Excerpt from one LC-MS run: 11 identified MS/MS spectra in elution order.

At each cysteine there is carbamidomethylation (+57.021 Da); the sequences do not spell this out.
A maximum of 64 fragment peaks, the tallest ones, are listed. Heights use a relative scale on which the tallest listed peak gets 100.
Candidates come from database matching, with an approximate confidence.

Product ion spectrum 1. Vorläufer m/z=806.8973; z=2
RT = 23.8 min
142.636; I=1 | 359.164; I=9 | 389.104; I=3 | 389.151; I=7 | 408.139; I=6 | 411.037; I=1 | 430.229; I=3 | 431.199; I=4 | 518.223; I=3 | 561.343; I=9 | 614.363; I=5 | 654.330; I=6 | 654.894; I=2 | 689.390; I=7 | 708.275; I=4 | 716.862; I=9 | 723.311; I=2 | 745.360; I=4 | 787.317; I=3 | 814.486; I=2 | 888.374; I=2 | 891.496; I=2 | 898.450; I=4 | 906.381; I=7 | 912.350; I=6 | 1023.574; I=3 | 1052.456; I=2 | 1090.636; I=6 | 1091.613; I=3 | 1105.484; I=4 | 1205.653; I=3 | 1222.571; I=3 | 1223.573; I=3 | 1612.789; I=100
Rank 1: YEDDKATTQVALMK
Probability correct: 0.90
Bonds covered: 6 of 13 | Species: Chlamydomonas reinhardtii | Measured neutral mass: 1611.780 Da
Interpreted peaks: precursor (1612.79), y13-NH3²⁺ (716.86), y5 (561.34), y6 (689.39), b8-H2O (906.38), b3 (408.14), y10 (1090.64), b11 13C (1223.57), y11 (1205.65), b9-NH3²⁺ (518.22), int TTQV (430.23), b11 (1222.57), b9 (1052.46), y8 (891.50)

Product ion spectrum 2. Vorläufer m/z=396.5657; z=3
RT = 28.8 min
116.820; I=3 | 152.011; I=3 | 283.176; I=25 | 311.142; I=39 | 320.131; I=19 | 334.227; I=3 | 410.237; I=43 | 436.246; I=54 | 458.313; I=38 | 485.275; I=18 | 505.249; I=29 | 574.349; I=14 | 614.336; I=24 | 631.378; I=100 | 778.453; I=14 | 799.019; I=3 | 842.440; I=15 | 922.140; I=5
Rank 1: PAAVAFGDIAKK
Probability correct: 0.90
Bonds covered: 4 of 11 | Species: Chlamydomonas reinhardtii | Measured neutral mass: 1186.675 Da
Interpreted peaks: y6 (631.38), b5 (410.24), b7 (614.34), b9 (842.44), y5 (574.35), y7 (778.45)

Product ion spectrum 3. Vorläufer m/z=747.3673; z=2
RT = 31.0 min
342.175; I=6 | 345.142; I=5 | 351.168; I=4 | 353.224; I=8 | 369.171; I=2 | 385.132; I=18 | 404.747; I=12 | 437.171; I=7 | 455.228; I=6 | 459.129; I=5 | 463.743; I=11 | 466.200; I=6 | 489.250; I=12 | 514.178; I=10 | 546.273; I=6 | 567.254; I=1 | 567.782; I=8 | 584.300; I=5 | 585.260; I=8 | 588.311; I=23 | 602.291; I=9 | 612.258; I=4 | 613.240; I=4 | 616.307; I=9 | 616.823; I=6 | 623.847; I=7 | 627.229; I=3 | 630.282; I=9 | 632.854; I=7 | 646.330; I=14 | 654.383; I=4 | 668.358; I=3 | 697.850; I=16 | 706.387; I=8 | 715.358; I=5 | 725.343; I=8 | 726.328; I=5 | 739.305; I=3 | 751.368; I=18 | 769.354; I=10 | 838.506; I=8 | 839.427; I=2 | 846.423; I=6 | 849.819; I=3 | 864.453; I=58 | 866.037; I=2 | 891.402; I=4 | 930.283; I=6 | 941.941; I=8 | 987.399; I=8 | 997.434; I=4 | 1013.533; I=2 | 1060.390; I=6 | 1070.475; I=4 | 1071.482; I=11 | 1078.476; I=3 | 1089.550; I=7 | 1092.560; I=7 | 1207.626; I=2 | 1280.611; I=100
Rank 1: GTENEVLYVENAR
Probability correct: 0.90
Bonds covered: 5 of 12 | Measured neutral mass: 1492.720 Da
Interpreted peaks: y7 (864.45), y5 (588.31), y6 (751.37), b4-NH3 (385.13), y4 (489.25), b5-NH3 (514.18), b6 (630.28), b7-H2O (725.34), y9 (1092.56), int TEN (345.14), b7-NH3 (726.33), b6-H2O (612.26), b6-NH3 (613.24)

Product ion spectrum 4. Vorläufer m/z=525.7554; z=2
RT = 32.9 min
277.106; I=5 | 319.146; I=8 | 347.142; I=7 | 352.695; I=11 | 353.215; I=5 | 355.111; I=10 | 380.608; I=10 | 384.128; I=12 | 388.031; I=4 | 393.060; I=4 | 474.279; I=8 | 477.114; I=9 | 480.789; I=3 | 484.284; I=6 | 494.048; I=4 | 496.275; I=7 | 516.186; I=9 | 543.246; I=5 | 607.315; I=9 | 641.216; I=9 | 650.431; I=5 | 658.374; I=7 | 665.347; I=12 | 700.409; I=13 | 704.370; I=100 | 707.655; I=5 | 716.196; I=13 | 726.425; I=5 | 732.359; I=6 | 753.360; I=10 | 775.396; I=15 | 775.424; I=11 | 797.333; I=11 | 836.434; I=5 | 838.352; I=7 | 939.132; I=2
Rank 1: GSMAPVDFAR
Probability correct: 0.90
Bonds covered: 3 of 9 | Species: Chlamydomonas reinhardtii | Measured neutral mass: 1049.496 Da
Interpreted peaks: y6 (704.37), y7 (775.40), y6²⁺ (352.70), y5 (607.32), b4 (347.14)

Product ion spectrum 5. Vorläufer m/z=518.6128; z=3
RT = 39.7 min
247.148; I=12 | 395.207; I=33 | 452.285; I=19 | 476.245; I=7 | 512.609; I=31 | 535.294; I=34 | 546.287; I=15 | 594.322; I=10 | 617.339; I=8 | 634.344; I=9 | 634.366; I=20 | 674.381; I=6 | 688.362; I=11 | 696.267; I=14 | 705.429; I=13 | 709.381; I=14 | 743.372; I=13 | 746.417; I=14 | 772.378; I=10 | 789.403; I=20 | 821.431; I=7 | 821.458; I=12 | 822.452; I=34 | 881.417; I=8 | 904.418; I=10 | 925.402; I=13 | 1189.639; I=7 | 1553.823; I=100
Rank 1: HNLLGVMDEEKIR
Probability correct: 0.90
Bonds covered: 5 of 12 | Measured neutral mass: 1552.817 Da
Interpreted peaks: b5 (535.29), y6²⁺ (395.21), precursor-H2O³⁺ (512.61), y6 (789.40), b6 (634.37), y6-NH3 (772.38), b6-NH3 (617.34), y10 (1189.64), y5 (674.38)

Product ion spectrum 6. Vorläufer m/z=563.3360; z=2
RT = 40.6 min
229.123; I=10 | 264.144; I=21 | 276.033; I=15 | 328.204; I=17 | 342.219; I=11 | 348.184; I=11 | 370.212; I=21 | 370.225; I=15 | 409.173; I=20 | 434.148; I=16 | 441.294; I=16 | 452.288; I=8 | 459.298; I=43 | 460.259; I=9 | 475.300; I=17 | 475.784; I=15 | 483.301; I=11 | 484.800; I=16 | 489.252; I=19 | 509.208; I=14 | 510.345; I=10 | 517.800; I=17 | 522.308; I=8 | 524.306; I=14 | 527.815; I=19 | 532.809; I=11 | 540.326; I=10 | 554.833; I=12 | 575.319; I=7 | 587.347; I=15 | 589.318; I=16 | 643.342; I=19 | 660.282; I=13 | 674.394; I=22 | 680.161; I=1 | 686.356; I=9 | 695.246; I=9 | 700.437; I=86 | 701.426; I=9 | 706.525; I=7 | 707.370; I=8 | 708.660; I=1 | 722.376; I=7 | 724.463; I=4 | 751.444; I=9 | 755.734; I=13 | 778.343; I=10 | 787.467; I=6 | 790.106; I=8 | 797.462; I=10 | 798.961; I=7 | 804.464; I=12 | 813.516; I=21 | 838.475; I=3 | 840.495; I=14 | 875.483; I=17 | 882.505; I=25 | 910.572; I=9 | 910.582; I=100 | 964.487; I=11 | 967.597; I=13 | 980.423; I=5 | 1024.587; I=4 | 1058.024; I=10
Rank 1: ASGPLLQQLAK
Probability correct: 0.99
Bonds covered: 7 of 10 | Species: Chlamydomonas reinhardtii | Measured neutral mass: 1124.657 Da
Interpreted peaks: y6 (700.44), y4 (459.30), y7 (813.52), y10²⁺ (527.82), y5 (587.35), y9-NH3²⁺ (475.78), y9 (967.60), y8 (910.57), int PLLQ (452.29)

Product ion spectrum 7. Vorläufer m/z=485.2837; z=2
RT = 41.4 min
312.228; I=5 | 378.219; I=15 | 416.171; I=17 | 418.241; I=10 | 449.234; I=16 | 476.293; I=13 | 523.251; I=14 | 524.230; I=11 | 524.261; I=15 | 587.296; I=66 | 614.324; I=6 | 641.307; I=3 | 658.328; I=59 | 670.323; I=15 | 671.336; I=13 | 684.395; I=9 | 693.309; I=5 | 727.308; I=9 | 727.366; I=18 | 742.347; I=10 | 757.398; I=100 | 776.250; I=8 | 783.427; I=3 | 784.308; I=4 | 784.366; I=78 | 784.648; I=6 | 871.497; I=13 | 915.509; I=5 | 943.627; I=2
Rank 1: VLVAPEWR
Probability correct: 0.90
Bonds covered: 3 of 7 | Measured neutral mass: 968.553 Da
Interpreted peaks: y6 (757.40), y4 (587.30), y5 (658.33), b3 (312.23), y5-NH3 (641.31)

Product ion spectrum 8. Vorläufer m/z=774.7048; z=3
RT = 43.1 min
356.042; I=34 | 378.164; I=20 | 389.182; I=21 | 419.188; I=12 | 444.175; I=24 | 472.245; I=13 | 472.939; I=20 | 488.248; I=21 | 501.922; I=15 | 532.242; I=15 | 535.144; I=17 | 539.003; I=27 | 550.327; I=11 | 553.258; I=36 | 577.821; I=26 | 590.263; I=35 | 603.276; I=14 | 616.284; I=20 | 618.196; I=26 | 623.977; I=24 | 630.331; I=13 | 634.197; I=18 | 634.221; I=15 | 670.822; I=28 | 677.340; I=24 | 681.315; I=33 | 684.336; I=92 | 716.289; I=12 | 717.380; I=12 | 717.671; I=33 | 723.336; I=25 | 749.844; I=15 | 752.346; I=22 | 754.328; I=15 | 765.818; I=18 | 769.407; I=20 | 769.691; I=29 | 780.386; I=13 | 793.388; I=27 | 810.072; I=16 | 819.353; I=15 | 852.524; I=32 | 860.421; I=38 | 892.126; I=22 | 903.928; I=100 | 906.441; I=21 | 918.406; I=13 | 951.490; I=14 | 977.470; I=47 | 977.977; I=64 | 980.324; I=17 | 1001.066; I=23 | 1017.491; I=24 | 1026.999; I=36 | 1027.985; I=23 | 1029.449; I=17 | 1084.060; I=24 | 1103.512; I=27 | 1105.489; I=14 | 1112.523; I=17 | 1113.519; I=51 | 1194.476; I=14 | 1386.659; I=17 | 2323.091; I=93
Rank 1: VGDPFSSVEQGPQVDDDQFKK
Probability correct: 0.90
Bonds covered: 7 of 20 | Species: Chlamydomonas reinhardtii | Measured neutral mass: 2321.093 Da
Interpreted peaks: y16²⁺ (903.93), y17²⁺ 13C (977.98), y17²⁺ (977.47), y15²⁺ (860.42), y9-NH3²⁺ (553.26), b11 (1103.51), y18-NH3²⁺ (1017.49), b10-NH3 (1029.45), y12-H2O (1386.66), b6 (603.28), b9 (918.41), y6 (780.39), y4 (550.33)

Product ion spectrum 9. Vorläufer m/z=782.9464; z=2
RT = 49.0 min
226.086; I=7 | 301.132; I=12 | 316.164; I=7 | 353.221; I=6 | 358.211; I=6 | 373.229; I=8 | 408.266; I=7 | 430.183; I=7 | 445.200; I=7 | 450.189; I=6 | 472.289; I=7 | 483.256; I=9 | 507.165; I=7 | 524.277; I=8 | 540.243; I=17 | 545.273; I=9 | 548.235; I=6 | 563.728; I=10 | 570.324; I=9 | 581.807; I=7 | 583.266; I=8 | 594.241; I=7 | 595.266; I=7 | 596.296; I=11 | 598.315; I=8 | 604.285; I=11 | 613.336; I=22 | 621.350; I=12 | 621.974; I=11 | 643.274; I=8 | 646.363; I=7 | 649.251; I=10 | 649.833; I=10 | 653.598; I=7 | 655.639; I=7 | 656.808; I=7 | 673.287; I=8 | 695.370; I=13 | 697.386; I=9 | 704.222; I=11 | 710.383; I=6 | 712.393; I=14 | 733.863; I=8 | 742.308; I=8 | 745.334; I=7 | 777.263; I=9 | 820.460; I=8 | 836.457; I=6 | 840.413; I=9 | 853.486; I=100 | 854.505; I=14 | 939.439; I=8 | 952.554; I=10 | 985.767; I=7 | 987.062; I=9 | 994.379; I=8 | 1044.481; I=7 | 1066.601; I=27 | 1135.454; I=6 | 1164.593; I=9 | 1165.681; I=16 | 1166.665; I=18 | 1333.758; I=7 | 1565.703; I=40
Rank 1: TGQIVNVPVGPGTLGR
Probability correct: 0.90
Bonds covered: 5 of 15 | Species: Chlamydomonas reinhardtii | Measured neutral mass: 1563.878 Da
Interpreted peaks: y9 (853.49), y11 (1066.60), b6 (613.34), y12 (1165.68), b7 (712.39), b7-NH3 (695.37), b6-NH3 (596.30), y10 (952.55), b14 (1333.76), int VPVG (353.22), y9-NH3 (836.46)

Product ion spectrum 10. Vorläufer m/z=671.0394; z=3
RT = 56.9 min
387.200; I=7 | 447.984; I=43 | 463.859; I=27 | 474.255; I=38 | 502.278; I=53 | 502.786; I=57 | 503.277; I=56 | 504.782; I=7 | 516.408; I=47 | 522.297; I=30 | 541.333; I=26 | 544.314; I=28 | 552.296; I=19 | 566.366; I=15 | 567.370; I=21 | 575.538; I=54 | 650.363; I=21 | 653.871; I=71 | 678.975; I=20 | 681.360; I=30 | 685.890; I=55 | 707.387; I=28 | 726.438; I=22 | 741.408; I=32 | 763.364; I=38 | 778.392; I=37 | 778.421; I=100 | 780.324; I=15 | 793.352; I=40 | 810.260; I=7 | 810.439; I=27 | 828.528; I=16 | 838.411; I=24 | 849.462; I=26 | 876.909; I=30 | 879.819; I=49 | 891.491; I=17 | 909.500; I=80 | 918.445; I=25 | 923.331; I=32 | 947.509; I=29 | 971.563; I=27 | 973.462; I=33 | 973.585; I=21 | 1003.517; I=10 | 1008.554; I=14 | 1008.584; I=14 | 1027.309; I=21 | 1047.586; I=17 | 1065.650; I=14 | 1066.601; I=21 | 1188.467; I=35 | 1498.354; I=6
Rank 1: KGLLEPGDVVGPAAGGAAYLR
Probability correct: 0.90
Bonds covered: 9 of 20 | Species: Chlamydomonas reinhardtii | Measured neutral mass: 2010.096 Da
Interpreted peaks: y8 (778.42), b9 (909.50), y11²⁺ (502.28), y4 (522.30), y7 (707.39), b8 (810.44), b5 (541.33), y9 (849.46), y6 (650.36), b11-H2O (1047.59), b9-H2O (891.49), b10 (1008.58), y11 (1003.52), b10²⁺ (504.78)

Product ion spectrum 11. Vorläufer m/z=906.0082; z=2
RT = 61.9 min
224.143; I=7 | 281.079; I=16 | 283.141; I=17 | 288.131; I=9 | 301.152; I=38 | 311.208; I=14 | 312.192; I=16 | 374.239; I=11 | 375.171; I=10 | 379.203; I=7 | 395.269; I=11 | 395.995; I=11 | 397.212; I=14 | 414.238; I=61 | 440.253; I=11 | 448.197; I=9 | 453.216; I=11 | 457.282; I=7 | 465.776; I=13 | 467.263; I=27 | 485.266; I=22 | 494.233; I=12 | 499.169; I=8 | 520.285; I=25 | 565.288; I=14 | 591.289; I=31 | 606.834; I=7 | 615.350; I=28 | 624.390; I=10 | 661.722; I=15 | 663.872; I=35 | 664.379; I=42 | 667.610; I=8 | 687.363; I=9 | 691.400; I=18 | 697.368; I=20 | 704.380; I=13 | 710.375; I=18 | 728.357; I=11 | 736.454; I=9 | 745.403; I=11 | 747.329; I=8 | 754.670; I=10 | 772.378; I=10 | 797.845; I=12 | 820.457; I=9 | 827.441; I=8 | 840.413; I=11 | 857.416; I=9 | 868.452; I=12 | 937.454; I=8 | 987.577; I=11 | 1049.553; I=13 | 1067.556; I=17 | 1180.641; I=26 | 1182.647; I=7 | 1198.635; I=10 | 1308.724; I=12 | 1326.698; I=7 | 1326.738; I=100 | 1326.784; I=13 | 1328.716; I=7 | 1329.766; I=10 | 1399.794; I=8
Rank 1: TAQLAPLEGGHIYSILK
Probability correct: 0.90
Bonds covered: 7 of 16 | Measured neutral mass: 1810.002 Da
Interpreted peaks: y12 (1326.74), b4 (414.24), y12²⁺ 13C (664.38), b3 (301.15), y12²⁺ (663.87), int PLEGGH (591.29), y11²⁺ (615.35), b5-H2O (467.26), b5 (485.27), b3-H2O (283.14), b6-NH3 (565.29), b4-NH3 (397.21), y8²⁺ (465.78), y12-H2O (1308.72), int LAPL (395.27), y9 (987.58), y6 (736.45), a5 (457.28), y11-NH3²⁺ (606.83)

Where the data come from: enzyme=trypsin. The instrument in this experiment was Q Exactive.